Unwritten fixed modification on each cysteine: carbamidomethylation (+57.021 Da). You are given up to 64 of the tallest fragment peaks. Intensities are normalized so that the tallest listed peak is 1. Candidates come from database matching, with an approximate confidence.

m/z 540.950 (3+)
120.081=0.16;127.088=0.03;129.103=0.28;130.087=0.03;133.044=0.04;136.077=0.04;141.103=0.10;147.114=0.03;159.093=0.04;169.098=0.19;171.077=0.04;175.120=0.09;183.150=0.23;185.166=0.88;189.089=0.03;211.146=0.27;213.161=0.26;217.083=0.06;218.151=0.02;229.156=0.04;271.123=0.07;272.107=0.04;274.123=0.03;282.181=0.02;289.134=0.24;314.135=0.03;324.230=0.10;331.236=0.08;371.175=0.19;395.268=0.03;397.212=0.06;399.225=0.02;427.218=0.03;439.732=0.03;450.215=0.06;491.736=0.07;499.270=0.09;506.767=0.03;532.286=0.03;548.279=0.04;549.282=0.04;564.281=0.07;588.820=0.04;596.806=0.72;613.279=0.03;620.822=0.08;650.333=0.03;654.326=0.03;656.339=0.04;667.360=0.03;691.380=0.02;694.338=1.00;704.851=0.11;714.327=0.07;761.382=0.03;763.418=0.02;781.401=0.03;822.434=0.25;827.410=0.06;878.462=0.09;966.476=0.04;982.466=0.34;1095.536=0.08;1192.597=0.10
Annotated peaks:
- y1 +R, 175.120
- y4 +SMG, 450.215
- y6 +PF, 694.338
- y7 +K, 822.434
- y8 +C, 982.466
- y8^2+, 491.736
- y9^2+ +L, 548.279
- y10 +P, 1192.597
- y10^2+, 596.806
- y13^2+ +ITD, 761.382
- b2 +VI, 213.161
- b7-H2O, 781.401
- b11-H2O^2+, 620.822
- a2, 185.166
- int. PL-CO, 183.150
- int. TD-CO, 189.089
- int. PL, 211.146
- int. TD, 217.083
- int. LC, 274.123
- int. CK, 289.134
- int. TDP, 314.135
- int. PLC, 371.175
- int. ITDP, 427.218
- int. PLCK, 499.270
- imm. F, 120.081
- imm. C(cam), 133.044
Suggested sequence: VITDPLCKPFSMGR
P(correct): 99%
Modified residues: only the fixed ones
Matched intensity: 72%
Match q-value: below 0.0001
Precursor neutral mass: 1619.828 Da
Residues whose order the peaks leave open: T3-D4, P9-F10, S11-G13

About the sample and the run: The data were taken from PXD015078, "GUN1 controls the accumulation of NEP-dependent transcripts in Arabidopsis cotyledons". The sample derives from Arabidopsis thaliana. Experimental condition: strain: Col-0; genotype: wild type; material: seedlings (cotyledons); treatment: lincomycin; time: 6 days after sowing; extract: soluble protein fraction. Proteins were cut into peptides with trypsin. Run on Q Exactive.